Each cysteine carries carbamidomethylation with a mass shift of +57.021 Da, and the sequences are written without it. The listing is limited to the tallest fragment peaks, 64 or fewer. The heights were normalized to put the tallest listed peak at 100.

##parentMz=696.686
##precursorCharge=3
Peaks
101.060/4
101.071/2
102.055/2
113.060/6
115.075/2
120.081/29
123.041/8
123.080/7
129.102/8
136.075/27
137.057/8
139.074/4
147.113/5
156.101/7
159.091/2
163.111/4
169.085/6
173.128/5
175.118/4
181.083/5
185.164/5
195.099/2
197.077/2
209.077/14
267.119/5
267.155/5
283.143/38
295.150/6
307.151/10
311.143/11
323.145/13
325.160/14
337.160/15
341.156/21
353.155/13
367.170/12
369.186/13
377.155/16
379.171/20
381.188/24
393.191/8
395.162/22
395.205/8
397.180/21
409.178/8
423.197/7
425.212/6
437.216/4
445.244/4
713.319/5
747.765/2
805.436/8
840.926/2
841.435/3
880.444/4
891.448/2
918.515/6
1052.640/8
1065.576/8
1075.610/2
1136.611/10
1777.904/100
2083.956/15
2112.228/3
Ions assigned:
147.113 → y1
805.436 → y7
918.515 → y8
1065.576 → y9
1136.611 → y10
840.926 → y14++
1777.904 → y15
311.143 → b2
129.102 → y1-H2O
880.444 → y15-H2O++
283.143 → a2
713.319 → internal PTEWQA
101.071 → imm(Q)
102.055 → imm(E)
120.081 → imm(F)
136.075 → imm(Y)
159.091 → imm(W)
841.435 → y14++ 13C
Best match: FYPTEWQAFIDSLQSKK
Certainty: 0.90
Chemical formula: C99H142N22O28; Monoisotopic mass: 2087.0364 Da; Intensity explained: 40%; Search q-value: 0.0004; Organism: Mus musculus; Stretches of unproven order: F1-Y2, T4-Q7, D11-K16

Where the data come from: The study's record names Homo sapiens and Mus musculus. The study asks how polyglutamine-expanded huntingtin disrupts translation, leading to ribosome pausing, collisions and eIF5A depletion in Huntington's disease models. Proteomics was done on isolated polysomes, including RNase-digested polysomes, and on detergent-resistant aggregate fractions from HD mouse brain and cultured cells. Recorded for this sample: method: HCD, Orbitrap MS/MS peak list (MaxQuant). The digestion used trypsin. Note that fragments of known charge are reported as if singly charged.